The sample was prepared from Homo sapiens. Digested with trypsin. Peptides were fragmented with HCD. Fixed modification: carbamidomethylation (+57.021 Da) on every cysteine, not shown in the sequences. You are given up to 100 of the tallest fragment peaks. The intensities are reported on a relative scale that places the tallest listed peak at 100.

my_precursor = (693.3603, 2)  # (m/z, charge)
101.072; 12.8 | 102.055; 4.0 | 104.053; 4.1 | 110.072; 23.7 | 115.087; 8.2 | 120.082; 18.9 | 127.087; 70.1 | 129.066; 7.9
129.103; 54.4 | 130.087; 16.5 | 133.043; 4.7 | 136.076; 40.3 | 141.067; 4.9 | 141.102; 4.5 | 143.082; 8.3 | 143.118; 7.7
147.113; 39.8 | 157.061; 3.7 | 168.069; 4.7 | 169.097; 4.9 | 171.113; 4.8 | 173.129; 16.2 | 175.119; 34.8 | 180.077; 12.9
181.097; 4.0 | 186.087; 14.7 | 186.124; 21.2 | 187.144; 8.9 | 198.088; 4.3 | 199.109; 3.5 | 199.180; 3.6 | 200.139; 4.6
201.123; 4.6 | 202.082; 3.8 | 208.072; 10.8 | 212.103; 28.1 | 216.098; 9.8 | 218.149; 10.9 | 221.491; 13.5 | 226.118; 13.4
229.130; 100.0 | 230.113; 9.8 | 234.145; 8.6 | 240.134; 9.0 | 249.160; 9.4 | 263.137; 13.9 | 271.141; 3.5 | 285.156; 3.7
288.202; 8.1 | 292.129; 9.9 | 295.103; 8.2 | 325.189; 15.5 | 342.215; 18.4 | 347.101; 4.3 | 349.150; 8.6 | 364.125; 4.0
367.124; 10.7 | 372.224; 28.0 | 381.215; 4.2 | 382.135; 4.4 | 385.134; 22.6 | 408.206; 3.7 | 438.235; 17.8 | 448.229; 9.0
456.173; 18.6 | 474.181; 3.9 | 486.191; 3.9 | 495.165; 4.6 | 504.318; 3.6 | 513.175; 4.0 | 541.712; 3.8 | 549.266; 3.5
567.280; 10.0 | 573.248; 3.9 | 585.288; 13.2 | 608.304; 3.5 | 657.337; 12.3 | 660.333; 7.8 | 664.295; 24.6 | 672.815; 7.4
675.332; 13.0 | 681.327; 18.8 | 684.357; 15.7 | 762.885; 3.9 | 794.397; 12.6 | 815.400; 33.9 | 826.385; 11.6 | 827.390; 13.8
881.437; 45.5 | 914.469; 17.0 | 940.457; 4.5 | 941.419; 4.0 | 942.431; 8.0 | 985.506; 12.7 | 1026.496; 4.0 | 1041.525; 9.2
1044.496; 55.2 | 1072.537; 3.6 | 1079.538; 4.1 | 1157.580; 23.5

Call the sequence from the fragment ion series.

At charge 2+, a precursor m/z of 693.3603 gives a neutral mass of 1384.706 Da.

Series: y; read from: C-terminus; start: water plus a proton (19.018):
y1 147.113: +128.095 = K
y2 218.149: +71.036 = A
y3 381.215: +163.066 = Y
y4 438.235: +57.020 = G
y5 567.280: +129.045 = E
y6 681.327: +114.047 = N
y7 794.397: +113.070 = L/I
y8 881.437: +87.040 = S
y9 1044.496: +163.059 = Y
y10 1157.580: +113.084 = L/I
What is left from the last y ion to MH+: 228.13 = an unread stretch

b series, reading in from the N-terminus, initial value a proton (1.007):
b2 229.130: +228.123 = a mass that would fit D + L/I, or E + V
b3 342.215: +113.085 = L/I

Together the steps give [gap 228.123]LYSLNEGYAK, with each open stretch written as its mass. Any L could be I.

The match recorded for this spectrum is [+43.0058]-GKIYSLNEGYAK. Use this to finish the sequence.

228.123: [+43.0058]-GK, 228.122 by calculation
Total: 1384.699 Da calculated, 1384.706 Da from the precursor.

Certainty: 0.99
Labelled peaks: imm E at 102.06 | y1-H2O at 129.10 | y1-NH3 at 130.09 | imm Y at 136.08 | y1 at 147.11 | y2-H2O at 200.14 | y2-NH3 at 201.12 | b2-NH3 at 212.10 | y2 at 218.15 | b2 at 229.13 | internal GYA at 292.13 | b3-NH3 at 325.19 | b3 at 342.22 | y3 at 381.22 | y4 at 438.24 | y5-H2O at 549.27 | y5 at 567.28 | y6-NH3 at 664.30 | y6 at 681.33 | prec-H2O^2+ at 684.36 | y7 at 794.40 | y8 at 881.44 | y9-H2O at 1026.50 | y9 at 1044.50 | y10 at 1157.58